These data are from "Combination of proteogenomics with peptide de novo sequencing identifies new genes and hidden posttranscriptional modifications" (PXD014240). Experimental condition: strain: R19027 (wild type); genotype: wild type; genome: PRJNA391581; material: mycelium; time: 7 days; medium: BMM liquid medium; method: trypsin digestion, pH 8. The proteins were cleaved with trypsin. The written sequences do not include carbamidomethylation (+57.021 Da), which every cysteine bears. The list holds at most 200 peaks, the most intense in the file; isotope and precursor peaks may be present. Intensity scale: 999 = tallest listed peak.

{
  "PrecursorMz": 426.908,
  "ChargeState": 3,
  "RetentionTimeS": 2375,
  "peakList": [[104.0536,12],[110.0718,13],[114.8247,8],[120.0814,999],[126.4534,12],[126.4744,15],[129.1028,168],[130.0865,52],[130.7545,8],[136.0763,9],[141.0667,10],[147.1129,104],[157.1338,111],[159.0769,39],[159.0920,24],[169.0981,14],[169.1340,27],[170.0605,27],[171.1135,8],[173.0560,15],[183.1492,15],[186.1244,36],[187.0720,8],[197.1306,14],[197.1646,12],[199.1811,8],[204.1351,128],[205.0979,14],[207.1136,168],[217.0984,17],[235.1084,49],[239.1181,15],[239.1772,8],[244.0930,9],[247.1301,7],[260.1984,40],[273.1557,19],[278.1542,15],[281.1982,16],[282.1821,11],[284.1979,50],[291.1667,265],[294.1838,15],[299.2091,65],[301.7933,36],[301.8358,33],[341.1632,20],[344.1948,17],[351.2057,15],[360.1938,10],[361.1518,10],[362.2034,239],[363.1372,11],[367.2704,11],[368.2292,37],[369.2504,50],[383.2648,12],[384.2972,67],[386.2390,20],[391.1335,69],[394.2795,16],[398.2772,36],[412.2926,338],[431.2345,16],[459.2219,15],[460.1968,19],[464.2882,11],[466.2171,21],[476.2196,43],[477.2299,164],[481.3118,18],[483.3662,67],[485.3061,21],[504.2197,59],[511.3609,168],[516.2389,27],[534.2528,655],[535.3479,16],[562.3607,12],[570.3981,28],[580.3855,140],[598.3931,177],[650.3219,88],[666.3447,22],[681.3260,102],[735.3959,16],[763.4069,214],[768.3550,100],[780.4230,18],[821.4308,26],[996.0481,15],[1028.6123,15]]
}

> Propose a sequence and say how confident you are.
KGLIVSFGN[Deamidated]ASGK
Match probability: 99%

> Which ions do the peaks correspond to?
120.0814 → F immonium
129.1028 → y1-H2O
130.0865 → y1-NH3
141.0667 → int. AS-H2O
147.1129 → y1
159.0769 → int. AS
169.0981 → b2-NH3
171.1135 → int. GL
173.0560 → int. GN[Deamidated]
186.1244 → b2
187.0720 → int. N[Deamidated]A
204.1351 → y2
205.0979 → int. FG
207.1136 → int. SF-CO
217.0984 → int. SF-H2O
235.1084 → int. SF
239.1181 → y5 2+
244.0930 → int. GN[Deamidated]A
273.1557 → y3-H2O
281.1982 → b3-H2O
282.1821 → b3-NH3
284.1979 → int. GLI
291.1667 → y3
299.2091 → b3
341.1632 → y7 2+
344.1948 → y4-H2O
362.2034 → y4
383.2648 → int. GLIV
384.2972 → a4
394.2795 → b4-H2O
412.2926 → b4
459.2219 → y5-H2O
477.2299 → y5
483.3662 → a5
511.3609 → b5
516.2389 → y6-H2O
534.2528 → y6
570.3981 → a6
580.3855 → b6-H2O
598.3931 → b6
681.3260 → y7
768.3550 → y8

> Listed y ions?
y1, y2, y3, y4, y5, y6, y7 and y8.

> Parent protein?
Probable quinone oxidoreductase (SMACR_01165, A0A8S8ZBI7), residues 245 to 257.

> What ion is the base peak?
You are looking at F immonium at m/z 120.0814, which corresponds to the immonium ion of phenylalanine.